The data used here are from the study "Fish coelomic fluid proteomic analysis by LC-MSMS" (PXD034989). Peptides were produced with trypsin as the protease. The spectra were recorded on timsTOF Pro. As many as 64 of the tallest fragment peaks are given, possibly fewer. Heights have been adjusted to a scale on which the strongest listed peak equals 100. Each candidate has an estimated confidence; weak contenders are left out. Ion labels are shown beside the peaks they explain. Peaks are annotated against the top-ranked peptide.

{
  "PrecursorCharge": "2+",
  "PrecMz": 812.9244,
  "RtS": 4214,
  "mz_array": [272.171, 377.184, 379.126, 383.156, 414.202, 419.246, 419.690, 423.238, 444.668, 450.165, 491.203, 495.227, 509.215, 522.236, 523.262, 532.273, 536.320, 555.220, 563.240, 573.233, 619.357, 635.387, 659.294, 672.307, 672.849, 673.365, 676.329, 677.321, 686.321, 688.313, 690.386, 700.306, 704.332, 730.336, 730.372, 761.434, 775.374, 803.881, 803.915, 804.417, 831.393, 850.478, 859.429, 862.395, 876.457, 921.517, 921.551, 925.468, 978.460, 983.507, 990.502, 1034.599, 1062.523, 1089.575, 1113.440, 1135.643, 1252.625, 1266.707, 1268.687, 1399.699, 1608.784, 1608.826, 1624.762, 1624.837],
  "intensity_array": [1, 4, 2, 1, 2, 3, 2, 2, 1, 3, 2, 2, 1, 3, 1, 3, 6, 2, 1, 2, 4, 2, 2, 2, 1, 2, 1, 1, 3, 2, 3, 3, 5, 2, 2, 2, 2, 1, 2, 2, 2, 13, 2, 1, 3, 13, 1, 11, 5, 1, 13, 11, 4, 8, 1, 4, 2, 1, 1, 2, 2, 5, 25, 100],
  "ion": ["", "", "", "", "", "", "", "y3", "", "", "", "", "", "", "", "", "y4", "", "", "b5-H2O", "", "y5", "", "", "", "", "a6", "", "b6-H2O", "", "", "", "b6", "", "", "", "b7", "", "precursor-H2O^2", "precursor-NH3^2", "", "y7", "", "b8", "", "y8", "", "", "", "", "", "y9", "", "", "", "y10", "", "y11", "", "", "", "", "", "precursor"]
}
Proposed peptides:
1. KDDMTLASQVLTFR | 99%
PTMs: none; Formula: C70H117N19O23S; Precursor mass error: +3.2 ppm; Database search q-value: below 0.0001; Neutral mass: 1623.834 Da; Residues the ladder does not order: K1-D3, T12-R14